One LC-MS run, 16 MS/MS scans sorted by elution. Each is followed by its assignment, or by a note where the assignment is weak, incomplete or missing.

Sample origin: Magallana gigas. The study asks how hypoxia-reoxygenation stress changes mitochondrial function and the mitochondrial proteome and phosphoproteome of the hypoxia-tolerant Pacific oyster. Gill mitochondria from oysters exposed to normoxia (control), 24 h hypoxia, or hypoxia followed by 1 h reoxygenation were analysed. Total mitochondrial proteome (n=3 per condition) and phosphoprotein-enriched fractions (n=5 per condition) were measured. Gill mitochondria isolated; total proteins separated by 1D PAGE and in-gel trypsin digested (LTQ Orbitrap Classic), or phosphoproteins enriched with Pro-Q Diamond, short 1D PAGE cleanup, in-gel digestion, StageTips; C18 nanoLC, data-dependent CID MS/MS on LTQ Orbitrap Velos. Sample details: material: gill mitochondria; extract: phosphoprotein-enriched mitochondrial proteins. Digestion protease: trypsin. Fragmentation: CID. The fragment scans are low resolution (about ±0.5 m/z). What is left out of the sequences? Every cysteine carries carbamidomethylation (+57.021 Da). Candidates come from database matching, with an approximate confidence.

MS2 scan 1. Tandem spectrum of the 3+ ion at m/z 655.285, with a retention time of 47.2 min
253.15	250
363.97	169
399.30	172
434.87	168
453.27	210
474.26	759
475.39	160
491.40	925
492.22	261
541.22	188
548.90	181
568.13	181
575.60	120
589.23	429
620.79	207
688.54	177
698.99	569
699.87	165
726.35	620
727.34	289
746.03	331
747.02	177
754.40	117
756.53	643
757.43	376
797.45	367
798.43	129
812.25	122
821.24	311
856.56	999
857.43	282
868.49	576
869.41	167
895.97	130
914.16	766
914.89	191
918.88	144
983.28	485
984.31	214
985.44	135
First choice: HDAEN(deam)GENDIAAHDIGER (confident, 98%)
Peak labels:
253.15	250	b2
363.97	169	y6 2+
399.30	172	y7 2+
434.87	168	b8 2+ or y8 2+
453.27	210	b4
474.26	759	y4
475.39	160	y4 iso1
491.40	925	y9 2+
492.22	261	unknown
541.22	188	unknown
548.90	181	b10 2+ or y10 2+
568.13	181	b5
575.60	120	unknown
589.23	429	y5
620.79	207	unknown
688.54	177	b13 2+
698.99	569	y13 2+
699.87	165	unknown
726.35	620	y6
727.34	289	y6 iso1
746.03	331	b14 2+
747.02	177	unknown
754.40	117	b7
756.53	643	y14 2+
757.43	376	unknown
797.45	367	y7
798.43	129	y7 iso1
812.25	122	unknown
821.24	311	y15 2+
856.56	999	y16 2+
857.43	282	unknown
868.49	576	y8
869.41	167	y8 iso1
895.97	130	unknown
914.16	766	y17 2+
914.89	191	unknown
918.88	144	unknown
983.28	485	b9
984.31	214	b9 iso1
985.44	135	unknown

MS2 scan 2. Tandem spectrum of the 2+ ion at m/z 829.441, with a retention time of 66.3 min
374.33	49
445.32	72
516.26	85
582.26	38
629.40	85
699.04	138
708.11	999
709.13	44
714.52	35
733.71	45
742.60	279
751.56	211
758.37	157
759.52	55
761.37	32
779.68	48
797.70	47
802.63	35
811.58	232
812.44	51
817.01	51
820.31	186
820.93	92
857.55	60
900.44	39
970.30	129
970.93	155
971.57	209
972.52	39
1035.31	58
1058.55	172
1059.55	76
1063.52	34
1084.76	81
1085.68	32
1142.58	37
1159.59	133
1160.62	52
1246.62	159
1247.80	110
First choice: no reliable match

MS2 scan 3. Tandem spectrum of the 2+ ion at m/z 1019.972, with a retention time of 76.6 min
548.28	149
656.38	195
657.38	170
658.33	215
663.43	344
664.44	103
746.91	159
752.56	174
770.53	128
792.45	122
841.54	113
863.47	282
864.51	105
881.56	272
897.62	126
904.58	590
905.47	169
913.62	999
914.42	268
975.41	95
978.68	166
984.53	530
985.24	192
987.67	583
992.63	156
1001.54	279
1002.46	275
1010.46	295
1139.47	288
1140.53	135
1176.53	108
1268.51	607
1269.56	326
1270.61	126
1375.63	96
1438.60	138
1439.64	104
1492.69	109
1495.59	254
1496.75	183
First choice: LVGSGEGGIEEM(ox)AEDLNSSK picked at isotope +1 (confident, 99%)
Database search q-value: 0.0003
Peak labels:
548.28	149	y5
656.38	195	unknown
657.38	170	b8
658.33	215	unknown
663.43	344	y6
664.44	103	y6 iso1
746.91	159	unknown
752.56	174	unknown
770.53	128	b9
792.45	122	y7
841.54	113	y16 2+
863.47	282	y8
864.51	105	y8 iso1
881.56	272	unknown
897.62	126	unknown
904.58	590	y18-H2O 2+
905.47	169	unknown
913.62	999	y18 2+
914.42	268	unknown
975.41	95	unknown
978.68	166	unknown
984.53	530	unknown
985.24	192	unknown
987.67	583	unknown
992.63	156	unknown
1001.54	279	unknown
1002.46	275	unknown
1010.46	295	unknown
1139.47	288	y10
1140.53	135	y10 iso1
1176.53	108	unknown
1268.51	607	y11
1269.56	326	y11 iso1
1270.61	126	unknown
1375.63	96	b14
1438.60	138	y13
1439.64	104	y13 iso1
1492.69	109	unknown
1495.59	254	y14
1496.75	183	y14 iso1

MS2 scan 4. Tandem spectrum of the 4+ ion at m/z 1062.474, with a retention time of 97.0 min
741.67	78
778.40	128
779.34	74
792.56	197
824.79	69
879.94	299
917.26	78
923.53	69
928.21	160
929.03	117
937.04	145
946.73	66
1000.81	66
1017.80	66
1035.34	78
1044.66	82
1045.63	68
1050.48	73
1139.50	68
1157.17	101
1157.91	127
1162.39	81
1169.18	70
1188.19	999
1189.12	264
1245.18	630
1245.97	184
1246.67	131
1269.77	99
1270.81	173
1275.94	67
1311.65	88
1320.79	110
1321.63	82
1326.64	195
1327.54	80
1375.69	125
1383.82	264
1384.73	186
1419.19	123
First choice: GHVEPEEPQEDYANYNPDQNEEESSVNKN(deam)GLSIADSLK (tentative, 55%); GHVEPEEPQEDYANYNPDQN(deam)EEESSVNKNGLSIADSLK (doubtful, 10%); GHVEPEEPQEDYANYNPDQNEEESSVN(deam)KNGLSIADSLK (doubtful, 10%); GHVEPEEPQEDYANYNPDQ(deam)NEEESSVNKNGLSIADSLK (doubtful, 5%)
Peak labels (best match):
741.67	78	unknown
778.40	128	b7
779.34	74	b7 iso1
792.56	197	y22 3+
824.79	69	unknown
879.94	299	b15 2+
917.26	78	unknown
923.53	69	unknown
928.21	160	unknown
929.03	117	unknown
937.04	145	b16 2+
946.73	66	y26 3+
1000.81	66	unknown
1017.80	66	unknown
1035.34	78	unknown
1044.66	82	unknown
1045.63	68	unknown
1050.48	73	unknown
1139.50	68	y21 2+
1157.17	101	unknown
1157.91	127	unknown
1162.39	81	unknown
1169.18	70	unknown
1188.19	999	y22 2+
1189.12	264	unknown
1245.18	630	y23 2+
1245.97	184	unknown
1246.67	131	unknown
1269.77	99	unknown
1270.81	173	unknown
1275.94	67	unknown
1311.65	88	unknown
1320.79	110	unknown
1321.63	82	unknown
1326.64	195	y24 2+
1327.54	80	unknown
1375.69	125	unknown
1383.82	264	y25 2+
1384.73	186	unknown
1419.19	123	y26 2+

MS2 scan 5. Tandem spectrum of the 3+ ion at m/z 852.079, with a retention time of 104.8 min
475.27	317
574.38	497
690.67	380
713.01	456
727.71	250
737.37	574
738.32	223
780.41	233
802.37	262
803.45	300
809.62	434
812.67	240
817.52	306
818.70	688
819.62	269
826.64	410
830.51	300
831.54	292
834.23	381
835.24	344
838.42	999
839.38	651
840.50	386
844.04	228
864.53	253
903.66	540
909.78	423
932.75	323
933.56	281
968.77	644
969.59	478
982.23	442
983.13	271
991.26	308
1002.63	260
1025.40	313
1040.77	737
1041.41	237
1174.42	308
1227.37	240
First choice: DTCEIAIQAQPDKFVTYVN(deam)GQR (fairly confident, 85%); DTCEIAIQAQPDKFVTYVNGQ(deam)R (doubtful, 10%)
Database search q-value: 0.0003
Peak labels (best match):
475.27	317	y4
574.38	497	y5
690.67	380	unknown
713.01	456	y12 2+
727.71	250	unknown
737.37	574	y6
738.32	223	y6 iso1
780.41	233	y20 3+
802.37	262	unknown
803.45	300	b7
809.62	434	b14 2+
812.67	240	y14 2+
817.52	306	unknown
818.70	688	unknown
819.62	269	unknown
826.64	410	unknown
830.51	300	unknown
831.54	292	unknown
834.23	381	unknown
835.24	344	unknown
838.42	999	y7
839.38	651	y7 iso1
840.50	386	unknown
844.04	228	unknown
864.53	253	unknown
903.66	540	unknown
909.78	423	b16 2+
932.75	323	unknown
933.56	281	unknown
968.77	644	y17 2+
969.59	478	unknown
982.23	442	unknown
983.13	271	unknown
991.26	308	b17 2+
1002.63	260	b9
1025.40	313	y18 2+
1040.77	737	b18 2+
1041.41	237	unknown
1174.42	308	unknown
1227.37	240	unknown

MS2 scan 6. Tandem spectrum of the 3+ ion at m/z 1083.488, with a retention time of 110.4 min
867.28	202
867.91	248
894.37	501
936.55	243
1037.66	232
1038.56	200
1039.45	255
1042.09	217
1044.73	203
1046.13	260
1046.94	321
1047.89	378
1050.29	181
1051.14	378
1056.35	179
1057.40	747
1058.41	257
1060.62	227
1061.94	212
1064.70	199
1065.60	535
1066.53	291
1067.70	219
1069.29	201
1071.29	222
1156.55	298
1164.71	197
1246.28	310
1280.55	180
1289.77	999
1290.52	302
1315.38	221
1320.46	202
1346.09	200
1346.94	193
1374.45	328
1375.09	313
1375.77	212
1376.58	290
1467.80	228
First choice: ALEDAGISYDQIQHACVGYVYGDTTCGQR picked at isotope +1 (fairly confident, 90%)
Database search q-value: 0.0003
Peak labels:
867.28	202	unknown
867.91	248	unknown
894.37	501	y8
936.55	243	b17 2+
1037.66	232	b19-H2O 2+
1038.56	200	unknown
1039.45	255	y9-H2O
1042.09	217	unknown
1044.73	203	unknown
1046.13	260	unknown
1046.94	321	b19 2+
1047.89	378	unknown
1050.29	181	unknown
1051.14	378	unknown
1056.35	179	unknown
1057.40	747	y9
1058.41	257	y9 iso1
1060.62	227	unknown
1061.94	212	unknown
1064.70	199	unknown
1065.60	535	unknown
1066.53	291	unknown
1067.70	219	unknown
1069.29	201	unknown
1071.29	222	unknown
1156.55	298	y10
1164.71	197	y20 2+
1246.28	310	y21 2+
1280.55	180	unknown
1289.77	999	y22 2+
1290.52	302	unknown
1315.38	221	unknown
1320.46	202	unknown
1346.09	200	y23 2+
1346.94	193	unknown
1374.45	328	y24 2+
1375.09	313	unknown
1375.77	212	unknown
1376.58	290	y12
1467.80	228	y26 2+

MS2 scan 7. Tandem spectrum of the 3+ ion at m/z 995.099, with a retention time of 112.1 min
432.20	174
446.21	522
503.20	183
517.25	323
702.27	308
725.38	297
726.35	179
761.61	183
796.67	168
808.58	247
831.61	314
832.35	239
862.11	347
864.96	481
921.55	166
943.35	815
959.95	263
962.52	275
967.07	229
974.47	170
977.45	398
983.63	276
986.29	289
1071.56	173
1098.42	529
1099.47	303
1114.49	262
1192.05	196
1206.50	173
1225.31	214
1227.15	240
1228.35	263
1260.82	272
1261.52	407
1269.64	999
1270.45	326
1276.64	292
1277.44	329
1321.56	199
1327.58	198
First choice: AGIQGDDVNEVYMGNVCQAMEGQAPCR(me) (doubtful, 30%)
Peak labels:
432.20	174	unknown
446.21	522	y3
503.20	183	unknown
517.25	323	y4
702.27	308	y6
725.38	297	b14 2+
726.35	179	unknown
761.61	183	unknown
796.67	168	y14 2+
808.58	247	unknown
831.61	314	unknown
832.35	239	b16 2+
862.11	347	y15 2+
864.96	481	unknown
921.55	166	unknown
943.35	815	y16 2+
959.95	263	unknown
962.52	275	y8
967.07	229	b18-H2O 2+
974.47	170	unknown
977.45	398	unknown
983.63	276	unknown
986.29	289	unknown
1071.56	173	unknown
1098.42	529	b11
1099.47	303	b11 iso1
1114.49	262	y19 2+
1192.05	196	unknown
1206.50	173	unknown
1225.31	214	unknown
1227.15	240	unknown
1228.35	263	unknown
1260.82	272	unknown
1261.52	407	b12
1269.64	999	b24 2+
1270.45	326	unknown
1276.64	292	unknown
1277.44	329	unknown
1321.56	199	y11
1327.58	198	unknown

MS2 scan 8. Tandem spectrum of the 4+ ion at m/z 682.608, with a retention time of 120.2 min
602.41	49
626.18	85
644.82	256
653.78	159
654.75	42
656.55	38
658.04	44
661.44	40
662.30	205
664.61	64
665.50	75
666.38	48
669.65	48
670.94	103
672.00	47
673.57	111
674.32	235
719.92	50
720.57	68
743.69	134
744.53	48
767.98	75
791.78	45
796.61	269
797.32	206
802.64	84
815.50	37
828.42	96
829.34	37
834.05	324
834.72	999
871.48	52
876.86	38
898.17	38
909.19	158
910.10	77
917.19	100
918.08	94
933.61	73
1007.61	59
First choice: no confident match

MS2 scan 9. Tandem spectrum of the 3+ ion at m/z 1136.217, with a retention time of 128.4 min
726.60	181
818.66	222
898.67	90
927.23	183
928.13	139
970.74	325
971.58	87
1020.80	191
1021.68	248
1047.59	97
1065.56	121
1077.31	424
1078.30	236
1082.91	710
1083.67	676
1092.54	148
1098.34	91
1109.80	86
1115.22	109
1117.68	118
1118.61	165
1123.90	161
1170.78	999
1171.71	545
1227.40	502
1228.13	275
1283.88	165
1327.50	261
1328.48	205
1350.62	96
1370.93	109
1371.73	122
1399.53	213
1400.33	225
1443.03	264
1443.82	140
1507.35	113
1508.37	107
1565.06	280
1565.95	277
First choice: IYDESGSSLIGELTSGCPSPSLKENVSMGYVK picked at isotope +2 (fairly confident, 95%)
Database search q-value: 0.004
Peak labels:
726.60	181	y13 2+
818.66	222	y15 2+ or y23 3+
898.67	90	y16 2+
927.23	183	y17 2+
928.13	139	unknown
970.74	325	y18 2+
971.58	87	unknown
1020.80	191	y19 2+
1021.68	248	unknown
1047.59	97	b10-H2O
1065.56	121	b10
1077.31	424	y20 2+
1078.30	236	unknown
1082.91	710	unknown
1083.67	676	unknown
1092.54	148	unknown
1098.34	91	unknown
1109.80	86	unknown
1115.22	109	unknown
1117.68	118	unknown
1118.61	165	unknown
1123.90	161	unknown
1170.78	999	y22 2+
1171.71	545	unknown
1227.40	502	y23 2+
1228.13	275	unknown
1283.88	165	y24 2+
1327.50	261	y25 2+
1328.48	205	unknown
1350.62	96	unknown
1370.93	109	y26 2+
1371.73	122	unknown
1399.53	213	y27 2+
1400.33	225	unknown
1443.03	264	y28 2+
1443.82	140	unknown
1507.35	113	y29 2+
1508.37	107	unknown
1565.06	280	y30 2+
1565.95	277	unknown

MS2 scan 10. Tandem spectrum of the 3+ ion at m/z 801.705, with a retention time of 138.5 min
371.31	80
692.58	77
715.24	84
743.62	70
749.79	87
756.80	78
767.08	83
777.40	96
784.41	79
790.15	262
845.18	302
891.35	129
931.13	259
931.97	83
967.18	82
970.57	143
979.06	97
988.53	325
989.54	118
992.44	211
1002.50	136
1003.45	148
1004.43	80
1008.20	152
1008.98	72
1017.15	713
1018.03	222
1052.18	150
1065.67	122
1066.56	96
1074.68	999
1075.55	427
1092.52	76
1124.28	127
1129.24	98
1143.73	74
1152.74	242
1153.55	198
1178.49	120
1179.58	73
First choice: VGVDGN(deam)GDLHFLWTNTNDWNK (fairly confident, 95%)
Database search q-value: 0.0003
Peak labels:
371.31	80	b4
692.58	77	unknown
715.24	84	b8
743.62	70	unknown
749.79	87	y19 3+
756.80	78	b14 2+
767.08	83	unknown
777.40	96	y6
784.41	79	unknown
790.15	262	unknown
845.18	302	y13 2+
891.35	129	y7
931.13	259	y15 2+
931.97	83	unknown
967.18	82	unknown
970.57	143	unknown
979.06	97	b18 2+
988.53	325	y16 2+
989.54	118	unknown
992.44	211	y8
1002.50	136	unknown
1003.45	148	unknown
1004.43	80	unknown
1008.20	152	unknown
1008.98	72	unknown
1017.15	713	y17 2+
1018.03	222	unknown
1052.18	150	unknown
1065.67	122	y18-H2O 2+
1066.56	96	unknown
1074.68	999	y18 2+
1075.55	427	unknown
1092.52	76	unknown
1124.28	127	y19 2+
1129.24	98	b20 2+
1143.73	74	y20-H2O 2+
1152.74	242	y20 2+
1153.55	198	unknown
1178.49	120	y9
1179.58	73	y9 iso1

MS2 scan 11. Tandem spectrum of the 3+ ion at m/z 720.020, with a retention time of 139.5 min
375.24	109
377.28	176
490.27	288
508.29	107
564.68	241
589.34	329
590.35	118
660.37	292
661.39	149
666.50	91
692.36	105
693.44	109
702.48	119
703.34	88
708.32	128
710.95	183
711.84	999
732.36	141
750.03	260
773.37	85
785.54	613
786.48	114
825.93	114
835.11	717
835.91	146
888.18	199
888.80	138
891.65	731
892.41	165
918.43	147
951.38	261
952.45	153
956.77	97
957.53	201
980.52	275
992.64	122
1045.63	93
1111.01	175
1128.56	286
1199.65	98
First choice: VVYFTNSGSEAN(deam)DLAVLMAR (tentative, 40%); VVYFTN(deam)SGSEANDLAVLMAR (tentative, 40%)
Peak labels (best match):
375.24	109	unknown
377.28	176	y3
490.27	288	y4
508.29	107	unknown
564.68	241	unknown
589.34	329	y5
590.35	118	y5 iso1
660.37	292	y6
661.39	149	y6 iso1
666.50	91	unknown
692.36	105	unknown
693.44	109	b13 2+
702.48	119	unknown
703.34	88	unknown
708.32	128	unknown
710.95	183	unknown
711.84	999	unknown
732.36	141	unknown
750.03	260	b14 2+
773.37	85	y7
785.54	613	b15 2+
786.48	114	unknown
825.93	114	unknown
835.11	717	b16 2+
835.91	146	unknown
888.18	199	unknown
888.80	138	unknown
891.65	731	b17 2+
892.41	165	unknown
918.43	147	unknown
951.38	261	unknown
952.45	153	unknown
956.77	97	unknown
957.53	201	unknown
980.52	275	y18 2+
992.64	122	b19 2+
1045.63	93	unknown
1111.01	175	unknown
1128.56	286	unknown
1199.65	98	unknown

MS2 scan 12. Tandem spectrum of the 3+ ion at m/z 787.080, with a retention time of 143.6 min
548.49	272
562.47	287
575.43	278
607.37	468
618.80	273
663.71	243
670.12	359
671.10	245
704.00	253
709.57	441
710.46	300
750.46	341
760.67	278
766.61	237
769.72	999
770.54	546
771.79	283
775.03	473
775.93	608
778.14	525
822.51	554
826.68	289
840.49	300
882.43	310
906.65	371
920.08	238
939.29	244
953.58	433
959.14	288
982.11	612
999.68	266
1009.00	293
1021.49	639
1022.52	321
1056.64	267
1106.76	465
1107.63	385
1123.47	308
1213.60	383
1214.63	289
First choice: LNYHQALLGLSQN(deam)GVDILDFK (fairly confident, 90%)
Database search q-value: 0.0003
Peak labels:
548.49	272	unknown
562.47	287	b10 2+
575.43	278	y10 2+
607.37	468	unknown
618.80	273	y11 2+
663.71	243	unknown
670.12	359	b12 2+
671.10	245	unknown
704.00	253	y13 2+
709.57	441	unknown
710.46	300	unknown
750.46	341	y6
760.67	278	y14 2+
766.61	237	unknown
769.72	999	unknown
770.54	546	unknown
771.79	283	unknown
775.03	473	unknown
775.93	608	unknown
778.14	525	unknown
822.51	554	b7-H2O
826.68	289	unknown
840.49	300	b7
882.43	310	unknown
906.65	371	y8
920.08	238	unknown
939.29	244	unknown
953.58	433	b8
959.14	288	unknown
982.11	612	unknown
999.68	266	unknown
1009.00	293	unknown
1021.49	639	y9
1022.52	321	y9 iso1
1056.64	267	unknown
1106.76	465	unknown
1107.63	385	unknown
1123.47	308	y20 2+
1213.60	383	unknown
1214.63	289	unknown

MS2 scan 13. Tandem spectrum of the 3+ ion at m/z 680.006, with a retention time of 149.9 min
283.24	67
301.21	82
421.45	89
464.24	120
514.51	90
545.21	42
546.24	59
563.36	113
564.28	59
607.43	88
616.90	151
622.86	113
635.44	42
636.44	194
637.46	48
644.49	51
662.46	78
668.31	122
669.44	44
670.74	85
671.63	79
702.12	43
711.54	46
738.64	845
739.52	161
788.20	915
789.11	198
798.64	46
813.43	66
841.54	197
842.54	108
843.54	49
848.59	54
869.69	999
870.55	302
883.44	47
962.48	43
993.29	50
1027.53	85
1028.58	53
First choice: N(deam)GQYVDFSVWPALYLHK (leaning, 75%); NGQ(deam)YVDFSVWPALYLHK (doubtful, 15%)
Peak labels (best match):
283.24	67	b3-H2O
301.21	82	b3
421.45	89	y7 2+
464.24	120	b4
514.51	90	y8 2+
545.21	42	b5-H2O
546.24	59	b5-NH3
563.36	113	b5
564.28	59	unknown
607.43	88	y10 2+
616.90	151	unknown
622.86	113	y15 3+
635.44	42	unknown
636.44	194	unknown
637.46	48	unknown
644.49	51	unknown
662.46	78	unknown
668.31	122	unknown
669.44	44	unknown
670.74	85	unknown
671.63	79	unknown
702.12	43	unknown
711.54	46	unknown
738.64	845	y12 2+
739.52	161	unknown
788.20	915	y13 2+
789.11	198	unknown
798.64	46	unknown
813.43	66	unknown
841.54	197	y7
842.54	108	y7 iso1
843.54	49	unknown
848.59	54	unknown
869.69	999	y14 2+
870.55	302	unknown
883.44	47	unknown
962.48	43	unknown
993.29	50	unknown
1027.53	85	y8
1028.58	53	y8 iso1

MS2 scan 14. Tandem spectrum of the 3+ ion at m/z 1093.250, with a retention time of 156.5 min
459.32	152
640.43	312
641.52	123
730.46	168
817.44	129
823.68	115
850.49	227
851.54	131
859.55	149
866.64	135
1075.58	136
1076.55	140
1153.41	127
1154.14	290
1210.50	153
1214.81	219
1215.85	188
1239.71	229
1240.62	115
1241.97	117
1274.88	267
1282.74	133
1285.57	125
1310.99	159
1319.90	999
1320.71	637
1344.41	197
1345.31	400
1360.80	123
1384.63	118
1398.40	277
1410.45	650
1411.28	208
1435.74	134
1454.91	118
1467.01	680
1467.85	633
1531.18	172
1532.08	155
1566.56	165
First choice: SGILIGVPIPESEGASAGETIQQAIESALLQAK (tentative, 60%)
Peak labels:
459.32	152	y4
640.43	312	b7
641.52	123	b7 iso1
730.46	168	y7
817.44	129	unknown
823.68	115	unknown
850.49	227	y16 2+ or b9
851.54	131	unknown
859.55	149	y8
866.64	135	unknown
1075.58	136	unknown
1076.55	140	b11
1153.41	127	unknown
1154.14	290	unknown
1210.50	153	b25 2+
1214.81	219	y24 2+
1215.85	188	unknown
1239.71	229	unknown
1240.62	115	unknown
1241.97	117	unknown
1274.88	267	b26 2+
1282.74	133	y12-NH3
1285.57	125	unknown
1310.99	159	unknown
1319.90	999	y26 2+
1320.71	637	unknown
1344.41	197	unknown
1345.31	400	unknown
1360.80	123	unknown
1384.63	118	unknown
1398.40	277	unknown
1410.45	650	b29 2+
1411.28	208	unknown
1435.74	134	unknown
1454.91	118	unknown
1467.01	680	b30 2+
1467.85	633	unknown
1531.18	172	b31 2+
1532.08	155	unknown
1566.56	165	b32 2+

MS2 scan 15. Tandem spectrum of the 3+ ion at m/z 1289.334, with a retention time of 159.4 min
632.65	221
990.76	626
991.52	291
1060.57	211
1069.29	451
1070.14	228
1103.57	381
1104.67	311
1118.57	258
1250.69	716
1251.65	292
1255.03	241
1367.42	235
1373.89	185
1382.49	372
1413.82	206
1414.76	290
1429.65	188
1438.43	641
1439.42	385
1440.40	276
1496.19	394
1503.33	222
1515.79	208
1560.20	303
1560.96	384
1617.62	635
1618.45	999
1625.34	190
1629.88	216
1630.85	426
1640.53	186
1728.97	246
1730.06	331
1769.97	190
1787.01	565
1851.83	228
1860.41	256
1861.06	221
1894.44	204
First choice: TN(deam)IPFLLNVLQHDQFLSGVVDTYFIDENPQLFK (doubtful, 20%); TNIPFLLNVLQHDQFLSGVVDTYFIDEN(deam)PQLFK (doubtful, 15%); TNIPFLLN(deam)VLQHDQFLSGVVDTYFIDENPQLFK (doubtful, 15%); TNIPFLLNVLQHDQFLSGVVDTYFIDENPQLFK picked at isotope +1 (doubtful, 15%)
Peak labels (best match):
632.65	221	y5
990.76	626	y8
991.52	291	unknown
1060.57	211	b19-H2O 2+ or y27 3+
1069.29	451	unknown
1070.14	228	unknown
1103.57	381	y9
1104.67	311	y9 iso1
1118.57	258	unknown
1250.69	716	y10
1251.65	292	y10 iso1
1255.03	241	b11
1367.42	235	unknown
1373.89	185	b12-H2O or b24-NH3 2+
1382.49	372	b24 2+
1413.82	206	y11
1414.76	290	unknown
1429.65	188	unknown
1438.43	641	unknown
1439.42	385	unknown
1440.40	276	unknown
1496.19	394	b26 2+
1503.33	222	unknown
1515.79	208	unknown
1560.20	303	unknown
1560.96	384	b27 2+
1617.62	635	b28 2+
1618.45	999	unknown
1625.34	190	unknown
1629.88	216	y13
1630.85	426	unknown
1640.53	186	unknown
1728.97	246	y14
1730.06	331	unknown
1769.97	190	unknown
1787.01	565	b31 2+
1851.83	228	unknown
1860.41	256	b32 2+
1861.06	221	unknown
1894.44	204	unknown

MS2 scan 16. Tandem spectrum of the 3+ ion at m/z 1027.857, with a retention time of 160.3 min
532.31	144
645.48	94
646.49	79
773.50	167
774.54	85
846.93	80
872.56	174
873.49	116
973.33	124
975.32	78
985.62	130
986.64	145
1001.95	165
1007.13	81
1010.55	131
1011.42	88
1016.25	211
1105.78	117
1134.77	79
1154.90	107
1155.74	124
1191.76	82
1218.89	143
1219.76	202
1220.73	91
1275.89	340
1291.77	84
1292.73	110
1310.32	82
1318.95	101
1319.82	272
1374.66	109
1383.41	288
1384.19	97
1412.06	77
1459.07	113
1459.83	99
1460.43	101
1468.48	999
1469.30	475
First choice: N(deam)SDMFWKPTIAVEGDVASFIVQISQGLK (leaning, 80%)
Peak labels:
532.31	144	y5
645.48	94	y6
646.49	79	unknown
773.50	167	y7
774.54	85	y7 iso1
846.93	80	b15 2+
872.56	174	y8
873.49	116	y8 iso1
973.33	124	unknown
975.32	78	b18 2+
985.62	130	y9
986.64	145	unknown
1001.95	165	unknown
1007.13	81	unknown
1010.55	131	unknown
1011.42	88	unknown
1016.25	211	unknown
1105.78	117	b20 2+
1134.77	79	unknown
1154.90	107	unknown
1155.74	124	unknown
1191.76	82	unknown
1218.89	143	unknown
1219.76	202	y11
1220.73	91	y11 iso1
1275.89	340	b23 2+
1291.77	84	unknown
1292.73	110	b11
1310.32	82	b24-H2O 2+
1318.95	101	unknown
1319.82	272	unknown
1374.66	109	unknown
1383.41	288	b25 2+
1384.19	97	unknown
1412.06	77	b26 2+
1459.07	113	unknown
1459.83	99	unknown
1460.43	101	unknown
1468.48	999	b27 2+
1469.30	475	unknown